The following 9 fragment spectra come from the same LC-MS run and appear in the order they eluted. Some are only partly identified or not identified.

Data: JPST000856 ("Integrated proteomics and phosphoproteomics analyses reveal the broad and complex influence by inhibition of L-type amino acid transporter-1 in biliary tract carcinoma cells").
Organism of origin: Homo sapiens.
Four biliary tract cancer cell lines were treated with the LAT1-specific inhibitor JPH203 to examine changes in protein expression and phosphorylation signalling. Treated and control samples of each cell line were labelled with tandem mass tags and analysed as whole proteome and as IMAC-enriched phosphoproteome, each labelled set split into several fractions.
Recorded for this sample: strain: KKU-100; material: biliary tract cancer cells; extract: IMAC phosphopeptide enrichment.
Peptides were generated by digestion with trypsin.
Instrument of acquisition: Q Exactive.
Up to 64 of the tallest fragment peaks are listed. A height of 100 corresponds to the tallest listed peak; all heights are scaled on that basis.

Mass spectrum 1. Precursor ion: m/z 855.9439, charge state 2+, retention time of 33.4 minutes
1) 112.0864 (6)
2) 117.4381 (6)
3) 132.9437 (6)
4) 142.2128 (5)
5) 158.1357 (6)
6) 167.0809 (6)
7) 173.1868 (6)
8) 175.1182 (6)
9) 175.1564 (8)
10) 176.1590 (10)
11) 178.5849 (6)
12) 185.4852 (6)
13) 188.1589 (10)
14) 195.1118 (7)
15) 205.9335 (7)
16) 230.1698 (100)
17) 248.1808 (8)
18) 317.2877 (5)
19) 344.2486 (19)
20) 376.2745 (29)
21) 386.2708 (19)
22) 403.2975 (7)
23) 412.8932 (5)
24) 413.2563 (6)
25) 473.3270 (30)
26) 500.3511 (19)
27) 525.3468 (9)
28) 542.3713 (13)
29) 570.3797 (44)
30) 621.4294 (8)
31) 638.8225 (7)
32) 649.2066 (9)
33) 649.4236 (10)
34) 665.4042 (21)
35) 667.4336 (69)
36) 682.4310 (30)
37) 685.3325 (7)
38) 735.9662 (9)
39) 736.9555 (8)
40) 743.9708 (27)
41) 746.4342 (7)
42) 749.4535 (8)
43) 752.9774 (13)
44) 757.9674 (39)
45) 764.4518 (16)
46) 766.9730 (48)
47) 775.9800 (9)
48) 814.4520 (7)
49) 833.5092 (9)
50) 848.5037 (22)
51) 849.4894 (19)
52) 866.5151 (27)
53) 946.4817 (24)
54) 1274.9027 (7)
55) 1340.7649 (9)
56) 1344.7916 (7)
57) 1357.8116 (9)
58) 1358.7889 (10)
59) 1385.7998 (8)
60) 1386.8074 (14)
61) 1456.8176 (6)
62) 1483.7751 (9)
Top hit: [+229.1629]-RRAS[+79.9663]PS[+79.9663]PPPK[+229.1629], 99%
Formula: C63[13C]8H123N19[15N]2O23P2; Bonds covered: 6 of 9; Source protein: Serine/arginine repetitive matrix protein 1 (SRRM1, Q8IYB3); Observed mass: 1709.873 Da
Assignments:
376.2745 → y(1)
473.3270 → y(2)
570.3797 → y(3)
667.4336 → y(4)
386.2708 → b(1)
542.3713 → b(2)
649.4236 → y(4)-H2O
833.5092 → y(6)-H3PO4
525.3468 → b(2)-NH3
682.4310 → b(4)-H3PO4
946.4817 → b(6)-H3PO4
112.0864 → imm R-NH3
230.1698 → intact tag

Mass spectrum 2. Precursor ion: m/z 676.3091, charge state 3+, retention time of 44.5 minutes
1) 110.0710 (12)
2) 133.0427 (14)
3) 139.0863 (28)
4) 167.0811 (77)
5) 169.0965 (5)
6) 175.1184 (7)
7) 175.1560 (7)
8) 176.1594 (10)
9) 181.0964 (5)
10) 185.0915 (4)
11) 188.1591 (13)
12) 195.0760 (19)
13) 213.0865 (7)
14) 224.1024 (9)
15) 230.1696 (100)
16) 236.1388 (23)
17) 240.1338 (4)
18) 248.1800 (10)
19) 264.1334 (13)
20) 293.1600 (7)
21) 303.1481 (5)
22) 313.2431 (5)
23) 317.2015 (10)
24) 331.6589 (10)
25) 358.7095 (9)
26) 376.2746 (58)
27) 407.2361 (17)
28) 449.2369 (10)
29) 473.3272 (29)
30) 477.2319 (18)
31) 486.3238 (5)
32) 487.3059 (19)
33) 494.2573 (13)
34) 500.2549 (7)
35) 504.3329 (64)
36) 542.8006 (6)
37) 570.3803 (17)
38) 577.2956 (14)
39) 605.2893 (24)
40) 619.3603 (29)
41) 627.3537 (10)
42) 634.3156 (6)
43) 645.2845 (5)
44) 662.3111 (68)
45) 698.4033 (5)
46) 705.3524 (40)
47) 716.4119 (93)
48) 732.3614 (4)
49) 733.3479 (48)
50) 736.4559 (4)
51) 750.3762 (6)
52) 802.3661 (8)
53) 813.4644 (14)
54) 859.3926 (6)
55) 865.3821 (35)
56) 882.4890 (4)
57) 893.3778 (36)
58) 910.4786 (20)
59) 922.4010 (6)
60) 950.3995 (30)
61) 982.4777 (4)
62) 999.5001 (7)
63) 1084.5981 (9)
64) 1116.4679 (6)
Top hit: [+229.1629]-SC[+57.0215]QGAC[+57.0215]GPS[+79.9663]PPDQK[+229.1629], 99%
Formula: C74[13C]8H134N21[15N]2O30PS2; Bonds covered: 12 of 13; Source protein: Isoform 2 of Regulator of chromosome condensation (RCC1, P18754-2); Observed mass: 2025.905 Da
Assignments:
376.2746 → y(1)
504.3329 → y(2)
619.3603 → y(3)
716.4119 → y(4)
358.7095 → y(4)++
813.4644 → y(5)
407.2361 → y(5)++
317.2015 → b(1)
477.2319 → b(2)
605.2893 → b(3)
662.3111 → b(4)
733.3479 → b(5)
893.3778 → b(6)
950.3995 → b(7)
486.3238 → y(2)-H2O
487.3059 → y(2)-NH3
698.4033 → y(4)-H2O
882.4890 → y(6)-H3PO4
634.3156 → y(10)-H3PO4++
645.2845 → b(4)-NH3
1116.4679 → b(9)-H3PO4
449.2369 → a(2)
577.2956 → a(3)
705.3524 → a(5)
865.3821 → a(6)
922.4010 → a(7)
185.0915 → int(PD-CO)
213.0865 → int(PD)
133.0427 → imm C(cam)
230.1696 → intact tag

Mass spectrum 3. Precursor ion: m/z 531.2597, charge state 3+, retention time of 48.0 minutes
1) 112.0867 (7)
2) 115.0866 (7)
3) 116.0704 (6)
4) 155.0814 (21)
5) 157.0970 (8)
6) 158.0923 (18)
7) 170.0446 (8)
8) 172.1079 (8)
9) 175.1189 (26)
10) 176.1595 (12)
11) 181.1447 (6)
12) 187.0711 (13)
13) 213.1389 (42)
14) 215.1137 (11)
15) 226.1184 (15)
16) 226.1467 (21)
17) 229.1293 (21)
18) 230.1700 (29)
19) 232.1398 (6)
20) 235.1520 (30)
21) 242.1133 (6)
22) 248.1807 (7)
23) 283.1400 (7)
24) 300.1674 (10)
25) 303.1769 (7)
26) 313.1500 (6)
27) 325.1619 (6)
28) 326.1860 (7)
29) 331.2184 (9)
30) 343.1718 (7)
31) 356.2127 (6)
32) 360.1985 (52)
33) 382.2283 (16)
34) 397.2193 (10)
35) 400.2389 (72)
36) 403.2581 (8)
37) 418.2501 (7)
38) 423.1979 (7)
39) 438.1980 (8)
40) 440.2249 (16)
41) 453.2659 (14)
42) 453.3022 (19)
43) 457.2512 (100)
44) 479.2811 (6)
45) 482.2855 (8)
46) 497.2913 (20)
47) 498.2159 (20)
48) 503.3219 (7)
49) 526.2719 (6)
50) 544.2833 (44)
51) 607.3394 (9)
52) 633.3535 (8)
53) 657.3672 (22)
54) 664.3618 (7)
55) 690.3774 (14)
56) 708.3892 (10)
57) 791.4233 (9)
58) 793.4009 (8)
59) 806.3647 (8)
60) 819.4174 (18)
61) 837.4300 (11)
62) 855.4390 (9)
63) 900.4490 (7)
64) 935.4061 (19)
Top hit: [+229.1629]-TS[+79.9663]PPGGELSPGAGR, 98%
Formula: C61[13C]4H108N18[15N]O25P; Bonds covered: 11 of 13; Source protein: Forkhead box protein C2 (FOXC2, Q99958); Observed mass: 1590.757 Da
Assignments:
175.1189 → y(1)
232.1398 → y(2)
303.1769 → y(3)
360.1985 → y(4)
457.2512 → y(5)
229.1293 → y(5)++
544.2833 → y(6)
657.3672 → y(7)
900.4490 → y(10)
331.2184 → b(1)
498.2159 → b(2)
806.3647 → b(6)
935.4061 → b(7)
158.0923 → y(1)-NH3
215.1137 → y(2)-NH3
343.1718 → y(4)-NH3
440.2249 → y(5)-NH3
526.2719 → y(6)-H2O
400.2389 → b(2)-H3PO4
497.2913 → b(3)-H3PO4
708.3892 → b(6)-H3PO4
837.4300 → b(7)-H3PO4
155.0814 → int(PG)
187.0711 → int(GE)
226.1184 → int(PGA)
242.1133 → int(SPG)
283.1400 → int(PGAG)
313.1500 → int(SPGA)
438.1980 → int(PPGGE)
112.0867 → imm R-NH3
230.1700 → intact tag

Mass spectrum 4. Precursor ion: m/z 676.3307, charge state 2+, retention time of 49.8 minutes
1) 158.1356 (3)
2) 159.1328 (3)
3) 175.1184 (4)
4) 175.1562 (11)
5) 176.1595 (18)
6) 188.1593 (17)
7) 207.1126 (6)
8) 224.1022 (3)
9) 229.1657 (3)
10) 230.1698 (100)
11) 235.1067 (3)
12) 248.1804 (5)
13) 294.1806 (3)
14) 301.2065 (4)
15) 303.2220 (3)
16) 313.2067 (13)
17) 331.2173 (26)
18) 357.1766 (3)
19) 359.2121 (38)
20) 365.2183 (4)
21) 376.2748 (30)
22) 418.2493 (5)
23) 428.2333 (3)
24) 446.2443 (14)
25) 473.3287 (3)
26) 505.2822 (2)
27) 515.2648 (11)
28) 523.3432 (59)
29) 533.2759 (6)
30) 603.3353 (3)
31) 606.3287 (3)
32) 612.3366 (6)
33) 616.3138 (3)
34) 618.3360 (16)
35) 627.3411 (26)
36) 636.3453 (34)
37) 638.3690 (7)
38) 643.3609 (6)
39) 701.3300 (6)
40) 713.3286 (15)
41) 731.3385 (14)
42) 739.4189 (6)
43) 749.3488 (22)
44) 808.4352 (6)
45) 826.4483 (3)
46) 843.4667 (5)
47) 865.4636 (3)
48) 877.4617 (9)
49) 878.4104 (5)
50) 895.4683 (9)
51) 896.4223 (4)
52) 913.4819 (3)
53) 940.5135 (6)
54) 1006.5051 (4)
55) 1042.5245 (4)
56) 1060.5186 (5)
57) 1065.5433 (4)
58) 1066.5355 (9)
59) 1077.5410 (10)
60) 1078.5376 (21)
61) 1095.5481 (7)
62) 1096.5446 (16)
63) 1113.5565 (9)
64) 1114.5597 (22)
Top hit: [+229.1629]-ESS[+79.9663]TDFK[+229.1629], 50% / [+229.1629]-ESST[+79.9663]DFK[+229.1629], 45%
Source protein: Sulfate transporter (SLC26A2, P50443); Observed mass: 1350.647 Da
Assignments under the best match:
376.2748 → y(1)
523.3432 → y(2)
638.3690 → y(3)
739.4189 → y(4)
359.2121 → b(1)
446.2443 → b(2)
808.4352 → y(5)-H3PO4
895.4683 → y(6)-H3PO4
428.2333 → b(2)-H2O
515.2648 → b(3)-H3PO4
616.3138 → b(4)-H3PO4
731.3385 → b(5)-H3PO4
878.4104 → b(6)-H3PO4
331.2173 → a(1)
418.2493 → a(2)
627.3411 → precursor-H3PO4++
230.1698 → intact tag

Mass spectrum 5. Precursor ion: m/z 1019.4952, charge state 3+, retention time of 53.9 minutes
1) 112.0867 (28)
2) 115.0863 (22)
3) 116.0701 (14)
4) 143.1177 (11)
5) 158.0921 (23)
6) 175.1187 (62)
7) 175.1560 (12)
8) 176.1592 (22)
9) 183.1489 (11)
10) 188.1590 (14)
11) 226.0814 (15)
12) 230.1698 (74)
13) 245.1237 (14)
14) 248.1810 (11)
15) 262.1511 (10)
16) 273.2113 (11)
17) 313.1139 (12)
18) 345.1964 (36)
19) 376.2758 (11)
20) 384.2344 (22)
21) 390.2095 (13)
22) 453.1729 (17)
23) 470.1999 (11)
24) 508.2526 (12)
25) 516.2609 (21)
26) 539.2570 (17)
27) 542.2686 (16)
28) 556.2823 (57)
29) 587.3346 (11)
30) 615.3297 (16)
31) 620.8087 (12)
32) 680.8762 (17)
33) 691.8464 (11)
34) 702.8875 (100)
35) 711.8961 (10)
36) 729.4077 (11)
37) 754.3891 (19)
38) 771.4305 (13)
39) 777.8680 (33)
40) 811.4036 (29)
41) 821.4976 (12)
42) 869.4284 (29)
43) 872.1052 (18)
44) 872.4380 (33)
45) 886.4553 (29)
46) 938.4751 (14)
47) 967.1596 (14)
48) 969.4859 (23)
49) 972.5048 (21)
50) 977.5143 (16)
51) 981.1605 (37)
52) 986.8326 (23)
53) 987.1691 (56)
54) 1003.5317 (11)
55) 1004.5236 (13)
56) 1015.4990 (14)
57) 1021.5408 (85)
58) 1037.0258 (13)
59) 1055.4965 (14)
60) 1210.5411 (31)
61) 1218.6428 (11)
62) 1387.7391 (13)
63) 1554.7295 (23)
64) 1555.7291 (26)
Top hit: [+229.1629]-DGGGVRDEGPAAAGDGLGRPLGPTPS[+79.9663]QSR, 95%
Formula: C120[13C]4H204N40[15N]O47P; Bonds covered: 13 of 28; Source protein: Solute carrier family 12 member 2 (SLC12A2, P55011); Observed mass: 3055.464 Da
Assignments:
175.1187 → y(1)
262.1511 → y(2)
390.2095 → y(3)
345.1964 → b(1)
516.2609 → b(4)
615.3297 → b(5)
771.4305 → b(6)
886.4553 → b(7)
1015.4990 → b(8)
508.2526 → b(8)++
620.8087 → b(11)++
691.8464 → b(13)++
1554.7295 → b(15)
777.8680 → b(15)++
969.4859 → b(19)++
158.0921 → y(1)-NH3
245.1237 → y(2)-NH3
556.2823 → y(5)-H3PO4
754.3891 → y(7)-H3PO4
811.4036 → y(8)-H3PO4
1021.5408 → y(10)-H3PO4
702.8875 → y(14)-H3PO4++
972.5048 → y(21)-H3PO4++
1037.0258 → y(22)-H3PO4++
869.4284 → b(7)-NH3
1055.4965 → b(9)-NH3
587.3346 → a(5)
986.8326 → precursor-H3PO4+++
384.2344 → int(GLGR)
112.0867 → imm R-NH3
230.1698 → intact tag
987.1691 → precursor-H3PO4+++ M+1
1555.7291 → b(15) M+1

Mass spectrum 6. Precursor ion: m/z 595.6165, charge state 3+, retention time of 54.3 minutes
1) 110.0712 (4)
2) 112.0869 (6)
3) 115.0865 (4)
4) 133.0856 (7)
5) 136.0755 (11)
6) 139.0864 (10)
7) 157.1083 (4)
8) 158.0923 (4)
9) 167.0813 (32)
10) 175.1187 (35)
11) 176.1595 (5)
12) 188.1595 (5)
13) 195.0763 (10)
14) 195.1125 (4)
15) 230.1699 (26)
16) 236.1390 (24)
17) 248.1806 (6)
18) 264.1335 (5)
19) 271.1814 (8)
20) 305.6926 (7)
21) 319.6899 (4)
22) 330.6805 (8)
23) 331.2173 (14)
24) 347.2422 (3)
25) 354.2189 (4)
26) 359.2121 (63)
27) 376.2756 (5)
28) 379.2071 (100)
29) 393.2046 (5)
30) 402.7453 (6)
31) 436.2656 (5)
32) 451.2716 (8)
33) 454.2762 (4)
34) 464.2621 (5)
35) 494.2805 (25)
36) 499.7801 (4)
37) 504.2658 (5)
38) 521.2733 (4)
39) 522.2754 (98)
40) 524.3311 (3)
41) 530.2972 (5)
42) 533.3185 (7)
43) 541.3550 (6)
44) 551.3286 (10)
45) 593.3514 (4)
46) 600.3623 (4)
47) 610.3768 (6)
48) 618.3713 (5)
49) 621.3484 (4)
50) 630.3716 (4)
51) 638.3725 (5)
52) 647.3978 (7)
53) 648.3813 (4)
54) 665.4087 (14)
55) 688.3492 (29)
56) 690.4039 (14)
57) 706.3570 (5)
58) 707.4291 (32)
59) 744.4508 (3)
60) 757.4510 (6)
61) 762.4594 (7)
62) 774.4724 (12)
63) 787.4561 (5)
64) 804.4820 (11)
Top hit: [+229.1629]-EYPS[+79.9663]PPPS[+79.9663]PLRR, 99%
Formula: C71[13C]4H120N19[15N]O26P2; Bonds covered: 5 of 11; Source protein: Protein TANC2 (TANC2, Q9HCD6); Observed mass: 1783.828 Da
Assignments:
175.1187 → y(1)
331.2173 → y(2)
541.3550 → y(4)
271.1814 → y(4)++
359.2121 → b(1)
522.2754 → b(2)
157.1083 → y(1)-H2O
158.0923 → y(1)-NH3
524.3311 → y(4)-NH3
610.3768 → y(5)-H3PO4
305.6926 → y(5)-H3PO4++
707.4291 → y(6)-H3PO4
354.2189 → y(6)-H3PO4++
804.4820 → y(7)-H3PO4
402.7453 → y(7)-H3PO4++
451.2716 → y(8)-H3PO4++
504.2658 → b(2)-H2O
688.3492 → b(4)-H3PO4
494.2805 → a(2)
195.1125 → int(PP)
112.0869 → imm R-NH3
136.0755 → imm Y
230.1699 → intact tag

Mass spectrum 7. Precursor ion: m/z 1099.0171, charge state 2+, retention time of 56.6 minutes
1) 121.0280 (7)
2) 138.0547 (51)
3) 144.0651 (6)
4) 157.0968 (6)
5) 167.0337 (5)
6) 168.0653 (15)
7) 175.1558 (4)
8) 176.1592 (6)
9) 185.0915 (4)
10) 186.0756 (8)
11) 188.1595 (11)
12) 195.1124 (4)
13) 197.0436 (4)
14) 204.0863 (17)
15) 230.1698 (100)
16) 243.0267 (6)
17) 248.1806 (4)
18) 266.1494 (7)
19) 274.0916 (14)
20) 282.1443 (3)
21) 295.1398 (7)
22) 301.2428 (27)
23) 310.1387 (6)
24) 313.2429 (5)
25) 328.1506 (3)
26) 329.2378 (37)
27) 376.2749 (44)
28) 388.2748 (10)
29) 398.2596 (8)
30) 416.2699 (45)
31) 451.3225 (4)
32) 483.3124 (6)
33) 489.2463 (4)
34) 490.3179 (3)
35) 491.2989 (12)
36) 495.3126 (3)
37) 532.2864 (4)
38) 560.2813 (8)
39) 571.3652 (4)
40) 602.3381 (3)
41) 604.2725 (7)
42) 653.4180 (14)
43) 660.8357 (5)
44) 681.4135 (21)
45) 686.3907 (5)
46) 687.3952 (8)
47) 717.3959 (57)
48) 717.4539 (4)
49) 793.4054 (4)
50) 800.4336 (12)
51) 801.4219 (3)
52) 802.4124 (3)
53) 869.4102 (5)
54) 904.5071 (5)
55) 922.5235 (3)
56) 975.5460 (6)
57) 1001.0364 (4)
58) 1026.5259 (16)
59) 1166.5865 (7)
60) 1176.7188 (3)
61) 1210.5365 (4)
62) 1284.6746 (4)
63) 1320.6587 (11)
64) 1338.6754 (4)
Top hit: [+229.1629]-VSPPAPGS[+79.9663]APET[+79.9663]PEDK[+229.1629], 98%
Formula: C84[13C]8H149N19[15N]2O36P2; Bonds covered: 6 of 15; Source protein: Unconventional myosin-IXb (MYO9B, Q13459); Observed mass: 2196.020 Da
Assignments:
376.2749 → y(1)
491.2989 → y(2)
717.3959 → y(4)
329.2378 → b(1)
416.2699 → b(2)
681.4135 → b(5)
602.3381 → y(3)-H2O
800.4336 → y(5)-H3PO4
1026.5259 → y(7)-H3PO4
398.2596 → b(2)-H2O
495.3126 → b(3)-H2O
904.5071 → b(8)-H3PO4
975.5460 → b(9)-H3PO4
301.2428 → a(1)
388.2748 → a(2)
653.4180 → a(5)
157.0968 → int(SP-CO)
185.0915 → int(SP)
195.1124 → int(PP)
266.1494 → int(PPA)
282.1443 → int(SPP)
230.1698 → intact tag

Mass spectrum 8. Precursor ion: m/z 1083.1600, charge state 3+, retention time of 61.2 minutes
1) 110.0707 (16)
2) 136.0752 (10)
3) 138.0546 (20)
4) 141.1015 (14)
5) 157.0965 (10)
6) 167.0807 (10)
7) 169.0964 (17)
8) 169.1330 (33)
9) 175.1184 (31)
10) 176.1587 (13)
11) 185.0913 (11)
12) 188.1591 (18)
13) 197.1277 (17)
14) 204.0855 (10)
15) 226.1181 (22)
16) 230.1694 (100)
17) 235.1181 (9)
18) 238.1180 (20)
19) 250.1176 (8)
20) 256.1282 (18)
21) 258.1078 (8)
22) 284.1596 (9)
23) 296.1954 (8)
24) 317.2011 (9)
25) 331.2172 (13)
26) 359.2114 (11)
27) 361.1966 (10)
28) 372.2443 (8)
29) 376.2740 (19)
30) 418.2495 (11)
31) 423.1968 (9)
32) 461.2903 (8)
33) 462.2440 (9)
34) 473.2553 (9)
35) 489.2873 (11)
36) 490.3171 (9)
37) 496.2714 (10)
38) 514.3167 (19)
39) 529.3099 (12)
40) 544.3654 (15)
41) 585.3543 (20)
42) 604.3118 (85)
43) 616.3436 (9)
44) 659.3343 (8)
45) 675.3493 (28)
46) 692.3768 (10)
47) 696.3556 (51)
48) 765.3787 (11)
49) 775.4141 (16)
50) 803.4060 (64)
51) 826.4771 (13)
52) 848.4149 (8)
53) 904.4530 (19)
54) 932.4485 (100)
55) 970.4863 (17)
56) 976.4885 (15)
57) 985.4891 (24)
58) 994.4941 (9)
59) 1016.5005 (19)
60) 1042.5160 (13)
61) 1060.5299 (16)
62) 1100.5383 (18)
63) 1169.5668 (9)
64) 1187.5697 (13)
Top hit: [+229.1629]-TSADAQEPASPVVSPQQS[+79.9663]PPTS[+79.9663]PHTWR, 75% / [+229.1629]-TSADAQEPASPVVS[+79.9663]PQQSPPTS[+79.9663]PHTWR, 20%
Source protein: RalBP1-associated Eps domain-containing protein 1 (REPS1, Q96D71); Observed mass: 3246.458 Da
Assignments under the best match:
175.1184 → y(1)
361.1966 → y(2)
462.2440 → y(3)
696.3556 → y(5)
331.2172 → b(1)
418.2495 → b(2)
489.2873 → b(3)
604.3118 → b(4)
675.3493 → b(5)
803.4060 → b(6)
932.4485 → b(7)
1100.5383 → b(9)
1187.5697 → b(10)
765.3787 → y(6)-H3PO4
1060.5299 → y(9)-H3PO4
1169.5668 → b(10)-H2O
461.2903 → a(3)
775.4141 → a(6)
904.4530 → a(7)
141.1015 → int(PA-CO)
157.0965 → int(SP-CO)
167.0807 → int(SP-H2O)
169.0964 → int(PA)
169.1330 → int(PV-CO)
185.0913 → int(SP)
197.1277 → int(PV)
226.1181 → int(PQ)
235.1181 → int(PH)
238.1180 → int(PAS-H2O)
256.1282 → int(PAS)
258.1078 → int(QE)
284.1596 → int(SPV)
296.1954 → int(PVV)
110.0707 → imm H
230.1694 → intact tag

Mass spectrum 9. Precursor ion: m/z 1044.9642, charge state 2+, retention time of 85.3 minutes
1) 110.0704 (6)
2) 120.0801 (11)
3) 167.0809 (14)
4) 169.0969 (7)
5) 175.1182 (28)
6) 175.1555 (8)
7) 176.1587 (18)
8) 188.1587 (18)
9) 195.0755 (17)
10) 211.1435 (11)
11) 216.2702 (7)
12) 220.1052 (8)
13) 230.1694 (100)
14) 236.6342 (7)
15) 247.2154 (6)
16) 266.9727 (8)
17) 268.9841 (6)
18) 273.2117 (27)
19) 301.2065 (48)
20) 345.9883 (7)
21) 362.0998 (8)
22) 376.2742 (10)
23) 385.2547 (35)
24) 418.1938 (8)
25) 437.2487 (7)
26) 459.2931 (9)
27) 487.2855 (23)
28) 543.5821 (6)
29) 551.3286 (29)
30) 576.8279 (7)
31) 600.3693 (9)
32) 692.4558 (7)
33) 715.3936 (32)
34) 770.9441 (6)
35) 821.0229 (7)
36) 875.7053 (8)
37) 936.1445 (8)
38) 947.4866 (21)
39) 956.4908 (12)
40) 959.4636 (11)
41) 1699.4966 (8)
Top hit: [+229.1629]-AWLDEDSNLS[+79.9663]PS[+79.9663]PLR, 70% / [+229.1629]-AWLDEDS[+79.9663]NLSPS[+79.9663]PLR, 25%
Source protein: INO80 complex subunit B (INO80B, Q9C086); Observed mass: 2087.914 Da
Assignments under the best match:
175.1182 → y(1)
385.2547 → y(3)
301.2065 → b(1)
487.2855 → b(2)
600.3693 → b(3)
715.3936 → b(4)
959.4636 → b(6)
551.3286 → y(5)-H3PO4
273.2117 → a(1)
459.2931 → a(2)
230.1694 → intact tag